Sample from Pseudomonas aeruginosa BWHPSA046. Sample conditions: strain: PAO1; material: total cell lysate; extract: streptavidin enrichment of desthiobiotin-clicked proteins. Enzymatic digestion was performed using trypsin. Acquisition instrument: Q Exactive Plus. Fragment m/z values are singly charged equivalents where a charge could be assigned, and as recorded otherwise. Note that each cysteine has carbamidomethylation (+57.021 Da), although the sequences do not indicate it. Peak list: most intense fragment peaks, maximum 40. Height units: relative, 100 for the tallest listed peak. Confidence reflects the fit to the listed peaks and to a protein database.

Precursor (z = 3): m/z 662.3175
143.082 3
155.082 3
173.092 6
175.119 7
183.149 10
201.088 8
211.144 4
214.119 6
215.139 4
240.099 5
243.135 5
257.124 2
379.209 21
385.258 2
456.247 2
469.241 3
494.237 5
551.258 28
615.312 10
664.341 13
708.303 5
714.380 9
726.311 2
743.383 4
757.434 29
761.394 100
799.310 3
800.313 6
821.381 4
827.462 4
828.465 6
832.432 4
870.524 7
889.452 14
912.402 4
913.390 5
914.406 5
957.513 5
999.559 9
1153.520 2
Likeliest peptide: AETGFGYIEQGAPLGN(+0.98)GFR
Confidence: near certain, 99%
Other contenders: n/a
PTMs: deamidation on N16; Error: -1.0 ppm; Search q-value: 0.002; Precursor neutral mass: 1983.931 Da; Order not fixed by the main ion series: A1-E2, T3-Y7, I8-Q10, G17-F18
Peak annotations: 173.09: a2; 175.12: y1; 183.15: PL-28 internal; 201.09: b2; 211.14: PL internal; 215.14: IE-28 internal; 243.14: IE internal; 257.12: QGA internal; 379.21: y3; 494.24: y4; 551.26: y5; 664.34: y6; 708.30: b7-18; 726.31: b7; 761.39: y7; 821.38: b8-18; 832.43: y8; 889.45: y9; 1153.52: b11